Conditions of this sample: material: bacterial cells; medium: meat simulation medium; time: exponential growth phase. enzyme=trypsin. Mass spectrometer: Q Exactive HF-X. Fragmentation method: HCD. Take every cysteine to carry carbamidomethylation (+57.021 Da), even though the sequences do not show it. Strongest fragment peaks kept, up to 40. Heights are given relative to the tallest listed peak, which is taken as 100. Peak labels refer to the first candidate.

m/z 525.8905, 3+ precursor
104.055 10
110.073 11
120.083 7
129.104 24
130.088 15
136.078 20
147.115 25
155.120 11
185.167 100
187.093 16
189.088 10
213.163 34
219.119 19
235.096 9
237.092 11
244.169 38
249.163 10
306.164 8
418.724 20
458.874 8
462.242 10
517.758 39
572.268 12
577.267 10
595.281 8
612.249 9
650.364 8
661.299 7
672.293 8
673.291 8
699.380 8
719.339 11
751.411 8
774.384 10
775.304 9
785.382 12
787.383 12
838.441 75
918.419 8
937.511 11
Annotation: 306.164 (y2) | 572.268 (y4) | 719.339 (y5) | 219.119 (a2) | 104.055 (M immonium) | 110.073 (H immonium) | 120.083 (F immonium) | 136.078 (Y immonium)
Candidate: M(+15.99)VM(+15.99)GDYQFHEMR
Assignment confidence: highly likely
Chemical formula: C66H98N18O21S3
Calculated monoisotopic mass: 1574.6316 Da
Precursor mass error: +11.5 ppm
Bonds covered: 3 of 11
Protein match: Histidine--tRNA ligase (hisS, A0AAW9JWI3)
Residues: 29-40
Order taken from the database: M1-Q7, H9-E10, M11-R12